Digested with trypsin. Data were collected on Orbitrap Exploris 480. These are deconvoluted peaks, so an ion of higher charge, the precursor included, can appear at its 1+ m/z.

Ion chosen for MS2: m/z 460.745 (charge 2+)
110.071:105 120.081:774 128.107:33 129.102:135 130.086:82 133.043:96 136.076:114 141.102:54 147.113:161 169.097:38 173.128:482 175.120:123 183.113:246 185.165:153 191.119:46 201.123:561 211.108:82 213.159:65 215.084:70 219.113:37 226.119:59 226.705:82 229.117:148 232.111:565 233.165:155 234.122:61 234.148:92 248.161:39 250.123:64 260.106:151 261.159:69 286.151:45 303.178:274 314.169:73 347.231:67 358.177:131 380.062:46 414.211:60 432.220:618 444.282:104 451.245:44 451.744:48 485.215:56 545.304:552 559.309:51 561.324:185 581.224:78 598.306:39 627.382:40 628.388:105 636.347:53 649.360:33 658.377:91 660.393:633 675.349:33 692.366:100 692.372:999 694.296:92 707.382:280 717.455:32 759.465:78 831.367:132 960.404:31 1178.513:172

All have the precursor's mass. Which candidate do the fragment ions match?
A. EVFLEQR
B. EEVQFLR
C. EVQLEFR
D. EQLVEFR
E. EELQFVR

Candidate A. Series b and y, matched ions: 6 for A, 1 for B, 3 for C, 1 for D and 1 for E.

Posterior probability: 0.95
Fragment ions: 175.12: y1, 303.18: y2, 432.22: y3, 545.30: y4, 692.37: y5, 229.12: b2, 286.15: y2-NH3, 414.21: y3-H2O, 675.35: y5-NH3, 211.11: b2-H2O, 358.18: b3-H2O, 201.12: a2, 451.74: prec-H2O 2+, 233.17: int. FL-CO, 261.16: int. FL, 120.08: Imm-F